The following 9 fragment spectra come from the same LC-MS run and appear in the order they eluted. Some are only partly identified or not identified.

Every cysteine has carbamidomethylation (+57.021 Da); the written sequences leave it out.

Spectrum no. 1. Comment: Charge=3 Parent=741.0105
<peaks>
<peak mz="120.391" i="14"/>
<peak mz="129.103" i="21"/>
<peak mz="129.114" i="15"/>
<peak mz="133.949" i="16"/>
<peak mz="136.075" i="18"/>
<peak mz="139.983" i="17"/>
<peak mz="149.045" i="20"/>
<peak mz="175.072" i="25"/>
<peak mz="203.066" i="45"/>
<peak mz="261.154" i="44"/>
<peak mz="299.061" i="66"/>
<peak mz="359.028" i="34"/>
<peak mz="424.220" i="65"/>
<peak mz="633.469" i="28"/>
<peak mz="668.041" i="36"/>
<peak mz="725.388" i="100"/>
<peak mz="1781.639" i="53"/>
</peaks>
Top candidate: SDIDTTYKDDNDITSIYNK (prob. 0.60) or something else (prob. 0.40)
Identified fragments: {"129.103": "y1-H2O+", "136.075": "Y immonium", "175.072": "a2+", "203.066": "b2+", "261.154": "y2+", "424.220": "y3+", "725.388": "y6+"}

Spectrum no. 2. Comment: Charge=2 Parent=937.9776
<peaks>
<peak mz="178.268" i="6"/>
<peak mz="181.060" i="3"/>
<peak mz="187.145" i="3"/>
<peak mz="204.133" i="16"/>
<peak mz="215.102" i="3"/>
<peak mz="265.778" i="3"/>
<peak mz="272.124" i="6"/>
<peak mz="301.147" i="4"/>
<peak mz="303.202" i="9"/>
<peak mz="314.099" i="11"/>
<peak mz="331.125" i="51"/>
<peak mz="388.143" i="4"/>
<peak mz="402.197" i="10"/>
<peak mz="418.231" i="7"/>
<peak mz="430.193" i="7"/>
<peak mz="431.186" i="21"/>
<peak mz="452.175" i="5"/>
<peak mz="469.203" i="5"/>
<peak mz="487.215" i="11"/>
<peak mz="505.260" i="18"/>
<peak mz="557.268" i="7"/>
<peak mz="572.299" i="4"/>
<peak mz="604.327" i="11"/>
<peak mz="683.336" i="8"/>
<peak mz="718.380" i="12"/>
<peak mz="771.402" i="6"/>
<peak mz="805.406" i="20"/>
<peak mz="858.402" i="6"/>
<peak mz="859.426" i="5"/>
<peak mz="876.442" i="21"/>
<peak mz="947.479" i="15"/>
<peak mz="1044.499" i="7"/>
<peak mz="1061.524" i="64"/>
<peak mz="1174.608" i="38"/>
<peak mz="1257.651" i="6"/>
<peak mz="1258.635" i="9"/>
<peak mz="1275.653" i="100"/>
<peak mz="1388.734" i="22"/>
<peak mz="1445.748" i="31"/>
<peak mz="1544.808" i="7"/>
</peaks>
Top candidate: SQDVGITINAASNVSDVGK (prob. 0.99)
Modifications: none
Error: +1.3 ppm
Intensity explained: 88%
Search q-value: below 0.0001
Identified fragments: {"204.133": "y2+", "215.102": "internal DV", "272.124": "internal DVG", "303.202": "y3+", "314.099": "b3-NH3+", "331.125": "b3+", "402.197": "a4+", "418.231": "y4+", "430.193": "b4+", "469.203": "b5-H2O+", "487.215": "b5+", "505.260": "y5+", "604.327": "y6+", "683.336": "b7-H2O+", "718.380": "y7+", "805.406": "y8+", "859.426": "y9-NH3+", "876.442": "y9+", "947.479": "y10+", "1044.499": "y11-NH3+", "1061.524": "y11+", "1174.608": "y12+", "1257.651": "y13-H2O+", "1258.635": "y13-NH3+", "1275.653": "y13+", "1388.734": "y14+", "1445.748": "y15+", "1544.808": "y16+"}

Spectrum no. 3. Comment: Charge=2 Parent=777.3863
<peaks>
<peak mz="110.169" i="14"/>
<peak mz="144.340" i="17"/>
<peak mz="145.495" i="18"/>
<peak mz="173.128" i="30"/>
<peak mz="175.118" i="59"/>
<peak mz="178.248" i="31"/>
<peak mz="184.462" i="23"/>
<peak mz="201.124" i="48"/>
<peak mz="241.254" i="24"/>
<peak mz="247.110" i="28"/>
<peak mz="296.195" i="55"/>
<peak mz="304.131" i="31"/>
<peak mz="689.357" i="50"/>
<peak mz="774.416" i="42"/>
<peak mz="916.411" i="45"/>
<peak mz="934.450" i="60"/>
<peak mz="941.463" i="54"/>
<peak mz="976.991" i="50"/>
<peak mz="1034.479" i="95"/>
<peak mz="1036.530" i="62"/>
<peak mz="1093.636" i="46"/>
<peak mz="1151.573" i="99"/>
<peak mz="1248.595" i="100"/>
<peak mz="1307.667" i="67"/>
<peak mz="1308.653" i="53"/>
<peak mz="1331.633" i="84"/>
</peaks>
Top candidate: VM(ox)GVDYVANITEAR (prob. 0.90)
Modifications: oxidation on M2
Error: +1.6 ppm
Intensity explained: 30%
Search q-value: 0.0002
Identified fragments: {"175.118": "y1+", "247.110": "b2+", "304.131": "b3+", "774.416": "y7+", "1036.530": "y9+", "1151.573": "y10+", "1307.667": "y12+"}

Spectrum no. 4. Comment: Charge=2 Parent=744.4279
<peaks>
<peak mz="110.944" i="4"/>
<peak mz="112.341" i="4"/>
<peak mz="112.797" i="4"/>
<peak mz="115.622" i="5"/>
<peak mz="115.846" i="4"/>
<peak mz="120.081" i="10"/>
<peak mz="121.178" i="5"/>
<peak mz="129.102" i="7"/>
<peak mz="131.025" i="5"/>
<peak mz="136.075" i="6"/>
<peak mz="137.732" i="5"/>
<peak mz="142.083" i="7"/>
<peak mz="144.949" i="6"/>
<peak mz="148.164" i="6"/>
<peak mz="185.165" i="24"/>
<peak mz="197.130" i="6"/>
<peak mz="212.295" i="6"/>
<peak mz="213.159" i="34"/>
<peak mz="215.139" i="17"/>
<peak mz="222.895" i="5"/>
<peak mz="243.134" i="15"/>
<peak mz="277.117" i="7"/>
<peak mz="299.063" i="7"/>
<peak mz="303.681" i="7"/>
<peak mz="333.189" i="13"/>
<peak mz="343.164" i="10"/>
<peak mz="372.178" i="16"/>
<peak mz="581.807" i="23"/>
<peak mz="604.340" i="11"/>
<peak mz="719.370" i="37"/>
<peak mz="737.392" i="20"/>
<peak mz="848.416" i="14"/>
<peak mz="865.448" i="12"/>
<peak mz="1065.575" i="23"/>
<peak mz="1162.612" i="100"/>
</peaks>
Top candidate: LVIPSIQFESNLK (prob. 0.90)
Modifications: none
Error: +1.2 ppm
Intensity explained: 64%
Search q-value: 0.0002
Identified fragments: {"120.081": "F immonium", "129.102": "y1-H2O+", "185.165": "a2+", "213.159": "b2+", "277.117": "internal FE", "581.807": "y10++", "719.370": "y6-H2O+", "737.392": "y6+", "848.416": "y7-NH3+", "865.448": "y7+", "1065.575": "y9+", "1162.612": "y10+"}

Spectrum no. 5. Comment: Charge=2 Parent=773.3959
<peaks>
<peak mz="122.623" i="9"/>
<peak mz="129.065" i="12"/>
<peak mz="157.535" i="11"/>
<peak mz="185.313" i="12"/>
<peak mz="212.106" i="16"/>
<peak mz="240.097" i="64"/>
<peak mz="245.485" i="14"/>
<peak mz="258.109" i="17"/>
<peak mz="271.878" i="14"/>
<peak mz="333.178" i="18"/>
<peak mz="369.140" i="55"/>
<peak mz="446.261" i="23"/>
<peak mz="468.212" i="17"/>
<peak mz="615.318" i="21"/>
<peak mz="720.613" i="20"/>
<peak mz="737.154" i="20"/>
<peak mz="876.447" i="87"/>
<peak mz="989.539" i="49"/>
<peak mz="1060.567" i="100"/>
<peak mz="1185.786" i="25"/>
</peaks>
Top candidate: EQEVAIMIDALADK (prob. 0.90)
Modifications: none
Error: +1.1 ppm
Intensity explained: 71%
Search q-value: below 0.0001
Identified fragments: {"240.097": "b2-H2O+", "258.109": "b2+", "333.178": "y3+", "369.140": "b3-H2O+", "446.261": "y4+", "468.212": "b4-H2O+", "876.447": "y8+", "989.539": "y9+", "1060.567": "y10+"}

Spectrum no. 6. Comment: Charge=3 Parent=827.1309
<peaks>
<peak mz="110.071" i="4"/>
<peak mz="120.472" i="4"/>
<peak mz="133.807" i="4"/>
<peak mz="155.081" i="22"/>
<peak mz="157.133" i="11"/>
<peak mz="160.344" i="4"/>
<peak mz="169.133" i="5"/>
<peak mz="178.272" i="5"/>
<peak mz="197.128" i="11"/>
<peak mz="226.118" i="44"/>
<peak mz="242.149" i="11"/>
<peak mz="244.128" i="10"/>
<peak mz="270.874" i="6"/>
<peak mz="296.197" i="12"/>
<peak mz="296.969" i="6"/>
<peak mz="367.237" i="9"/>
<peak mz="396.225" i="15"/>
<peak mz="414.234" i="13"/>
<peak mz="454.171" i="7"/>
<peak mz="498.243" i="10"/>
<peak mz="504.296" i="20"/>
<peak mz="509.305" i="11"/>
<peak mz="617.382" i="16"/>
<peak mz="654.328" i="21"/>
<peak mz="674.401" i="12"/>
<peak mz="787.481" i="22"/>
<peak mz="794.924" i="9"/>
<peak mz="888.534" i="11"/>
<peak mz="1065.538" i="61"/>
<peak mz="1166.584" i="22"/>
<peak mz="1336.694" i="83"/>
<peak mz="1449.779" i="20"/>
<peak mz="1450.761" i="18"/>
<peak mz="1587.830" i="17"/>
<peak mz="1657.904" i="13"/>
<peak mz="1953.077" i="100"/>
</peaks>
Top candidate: ATAIGIPVVAHLGLTPQSVGVMGYK (prob. 0.90)
Modifications: none
Error: +1.6 ppm
Intensity explained: 75%
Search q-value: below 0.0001
Identified fragments: {"110.071": "H immonium", "155.081": "b2-H2O+", "169.133": "internal PV-CO", "197.128": "internal PV", "226.118": "b3-H2O+", "242.149": "internal AIG", "244.128": "b3+", "296.197": "internal PVV", "367.237": "internal GIPV", "396.225": "b5-H2O+", "414.234": "b5+", "498.243": "y4+", "504.296": "internal PVVAH", "509.305": "b6-H2O+", "654.328": "y6+", "1065.538": "y10+", "1166.584": "y11+", "1336.694": "y13+", "1449.779": "y14+", "1953.077": "y19+"}

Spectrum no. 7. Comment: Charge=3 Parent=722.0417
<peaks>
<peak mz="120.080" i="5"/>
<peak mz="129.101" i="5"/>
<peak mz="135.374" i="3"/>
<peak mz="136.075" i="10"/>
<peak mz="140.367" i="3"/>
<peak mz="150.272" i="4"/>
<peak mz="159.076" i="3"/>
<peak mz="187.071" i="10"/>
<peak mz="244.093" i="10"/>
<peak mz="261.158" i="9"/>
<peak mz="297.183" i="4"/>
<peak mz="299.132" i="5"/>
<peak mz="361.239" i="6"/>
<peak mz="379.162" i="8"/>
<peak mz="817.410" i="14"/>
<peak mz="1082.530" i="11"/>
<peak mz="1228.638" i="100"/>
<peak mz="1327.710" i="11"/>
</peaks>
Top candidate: DAGYAFLVVPSNIFTGEHVK (prob. 0.90)
Modifications: none
Error: +1.5 ppm
Intensity explained: 80%
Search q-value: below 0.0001
Identified fragments: {"120.080": "F immonium", "129.101": "y1-H2O+", "136.075": "Y immonium", "159.076": "a2+", "187.071": "b2+", "244.093": "b3+", "261.158": "internal FL", "817.410": "y7+", "1228.638": "y11+", "1327.710": "y12+"}

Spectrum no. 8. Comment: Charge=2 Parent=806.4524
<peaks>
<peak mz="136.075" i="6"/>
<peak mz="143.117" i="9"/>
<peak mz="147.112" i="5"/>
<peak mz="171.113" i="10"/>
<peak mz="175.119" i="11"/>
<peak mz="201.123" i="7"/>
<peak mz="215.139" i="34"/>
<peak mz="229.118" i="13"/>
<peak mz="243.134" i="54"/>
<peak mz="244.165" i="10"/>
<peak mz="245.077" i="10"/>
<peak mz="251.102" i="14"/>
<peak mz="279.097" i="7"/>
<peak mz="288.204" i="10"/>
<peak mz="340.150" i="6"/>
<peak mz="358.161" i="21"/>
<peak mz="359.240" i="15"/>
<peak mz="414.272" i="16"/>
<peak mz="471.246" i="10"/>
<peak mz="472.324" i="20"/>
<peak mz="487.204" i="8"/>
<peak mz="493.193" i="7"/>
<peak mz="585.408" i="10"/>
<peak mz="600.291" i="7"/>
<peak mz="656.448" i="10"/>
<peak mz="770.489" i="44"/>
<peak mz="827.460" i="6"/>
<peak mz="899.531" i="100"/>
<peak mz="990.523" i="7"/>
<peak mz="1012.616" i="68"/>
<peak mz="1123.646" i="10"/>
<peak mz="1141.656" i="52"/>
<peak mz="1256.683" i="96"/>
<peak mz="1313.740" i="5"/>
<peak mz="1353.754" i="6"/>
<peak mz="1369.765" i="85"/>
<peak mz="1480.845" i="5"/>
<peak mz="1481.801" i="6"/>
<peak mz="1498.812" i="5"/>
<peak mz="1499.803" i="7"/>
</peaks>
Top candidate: IELDEIENAILAIR (prob. 0.99)
Modifications: none
Error: +1.4 ppm
Intensity explained: 86%
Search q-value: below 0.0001
Identified fragments: {"175.119": "y1+", "201.123": "internal LD-CO", "215.139": "a2+", "229.118": "internal LD", "243.134": "b2+", "245.077": "internal DE", "288.204": "y2+", "340.150": "internal ELD-H2O", "358.161": "internal ELD", "359.240": "y3+", "471.246": "b4+", "472.324": "y4+", "487.204": "internal ELDE", "585.408": "y5+", "600.291": "b5+", "656.448": "y6+", "770.489": "y7+", "899.531": "y8+", "1012.616": "y9+", "1123.646": "y10-H2O+", "1141.656": "y10+", "1256.683": "y11+", "1369.765": "y12+", "1498.812": "y13+", "1499.803": "y13+ 13C"}

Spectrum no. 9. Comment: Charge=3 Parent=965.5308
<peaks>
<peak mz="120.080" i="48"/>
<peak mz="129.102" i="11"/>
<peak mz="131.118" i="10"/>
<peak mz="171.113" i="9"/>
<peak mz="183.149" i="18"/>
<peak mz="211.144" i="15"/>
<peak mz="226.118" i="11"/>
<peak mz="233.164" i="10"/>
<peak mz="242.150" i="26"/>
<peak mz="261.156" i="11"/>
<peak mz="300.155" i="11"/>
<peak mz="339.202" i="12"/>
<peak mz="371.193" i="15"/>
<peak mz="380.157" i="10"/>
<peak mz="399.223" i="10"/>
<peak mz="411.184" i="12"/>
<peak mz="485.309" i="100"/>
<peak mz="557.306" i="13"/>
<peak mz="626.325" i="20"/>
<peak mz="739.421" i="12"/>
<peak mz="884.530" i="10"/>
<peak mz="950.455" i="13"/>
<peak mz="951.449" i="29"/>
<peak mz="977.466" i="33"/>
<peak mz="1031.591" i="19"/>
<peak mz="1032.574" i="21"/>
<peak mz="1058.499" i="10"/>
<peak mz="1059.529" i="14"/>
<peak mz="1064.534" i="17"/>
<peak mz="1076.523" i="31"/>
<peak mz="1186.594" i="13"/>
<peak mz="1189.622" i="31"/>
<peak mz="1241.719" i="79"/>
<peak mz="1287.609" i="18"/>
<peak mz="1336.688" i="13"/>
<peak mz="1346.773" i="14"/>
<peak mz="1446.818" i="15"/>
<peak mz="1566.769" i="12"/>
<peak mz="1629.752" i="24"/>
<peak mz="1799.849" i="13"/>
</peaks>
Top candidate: LTTSLM(ox)QADVIFIGFPIFQASIPGALK (prob. 0.90)
Modifications: oxidation on M6
Error: +1.5 ppm
Intensity explained: 59%
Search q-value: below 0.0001
Identified fragments: {"120.080": "F immonium", "129.102": "y1-H2O+", "171.113": "internal IG", "183.149": "internal PI-CO", "211.144": "internal PI", "226.118": "internal PGA", "242.150": "internal GAL", "339.202": "internal IPGA", "399.223": "internal ADVI", "485.309": "y5+", "884.530": "y9+", "977.466": "b9+", "1031.591": "y10+", "1076.523": "b10+", "1189.622": "b11+", "1241.719": "y12+", "1336.688": "b12+"}

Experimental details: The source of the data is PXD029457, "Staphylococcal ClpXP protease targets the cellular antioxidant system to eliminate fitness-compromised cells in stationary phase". Sampled organism(s): Staphylococcus aureus. Enzymatic digestion was performed using trypsin. The instrument was Orbitrap Fusion Lumos.